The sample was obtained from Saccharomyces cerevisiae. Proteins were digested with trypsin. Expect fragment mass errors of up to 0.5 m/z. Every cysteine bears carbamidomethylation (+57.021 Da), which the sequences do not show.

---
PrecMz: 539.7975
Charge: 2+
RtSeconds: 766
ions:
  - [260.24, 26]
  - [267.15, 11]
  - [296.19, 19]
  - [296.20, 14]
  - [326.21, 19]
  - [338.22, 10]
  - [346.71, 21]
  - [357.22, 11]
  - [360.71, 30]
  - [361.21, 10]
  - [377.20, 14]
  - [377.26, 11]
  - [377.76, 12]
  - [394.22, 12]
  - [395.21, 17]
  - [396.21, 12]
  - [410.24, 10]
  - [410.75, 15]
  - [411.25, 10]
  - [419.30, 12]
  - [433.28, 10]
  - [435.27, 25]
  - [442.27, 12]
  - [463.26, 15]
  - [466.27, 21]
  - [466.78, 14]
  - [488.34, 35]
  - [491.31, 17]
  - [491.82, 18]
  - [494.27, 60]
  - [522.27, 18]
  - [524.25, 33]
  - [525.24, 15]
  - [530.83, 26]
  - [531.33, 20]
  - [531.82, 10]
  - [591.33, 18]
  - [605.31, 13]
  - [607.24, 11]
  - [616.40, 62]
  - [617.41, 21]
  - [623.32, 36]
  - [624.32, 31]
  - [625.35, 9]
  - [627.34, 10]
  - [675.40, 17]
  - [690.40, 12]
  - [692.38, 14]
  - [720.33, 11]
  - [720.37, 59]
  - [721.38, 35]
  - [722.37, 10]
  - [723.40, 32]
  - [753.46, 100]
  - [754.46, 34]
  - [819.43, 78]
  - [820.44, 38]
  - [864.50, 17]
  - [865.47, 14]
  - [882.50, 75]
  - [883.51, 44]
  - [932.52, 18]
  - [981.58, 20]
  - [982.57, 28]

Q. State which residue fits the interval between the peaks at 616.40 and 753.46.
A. Gap: 137.06 | Match: histidine (H) | Residue mass: 137.06

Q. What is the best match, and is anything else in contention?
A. PVEHQEVLK
Match confidence: 0.99
Not ruled out: nothing close

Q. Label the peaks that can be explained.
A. 260.24 [y2] | 488.34 [y4] | 616.40 [y5] | 753.46 [y6] | 377.20 [y6^2+] | 882.50 [y7] | 981.58 [y8] | 491.31 [y8^2+] | 326.21 [b3] | 463.26 [b4] | 591.33 [b5] | 720.37 [b6] | 819.43 [b7] | 932.52 [b8] | 864.50 [y7-18] | 530.83 [precursor-18^2+] | 617.41 [y5 isotope] | 721.38 [b6 isotope] | 754.46 [y6 isotope] | 820.44 [b7 isotope] | 883.51 [y7 isotope]

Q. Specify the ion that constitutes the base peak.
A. The annotation at m/z 753.46 is y6, which stands for the last 6 residues (HQEVLK), charge 1+.

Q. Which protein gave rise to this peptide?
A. Rho-type GTPase-activating protein 2 (RGA2, Q06407), residues 936 to 944.

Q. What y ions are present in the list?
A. y2, y4, y5, y6, y7 and y8.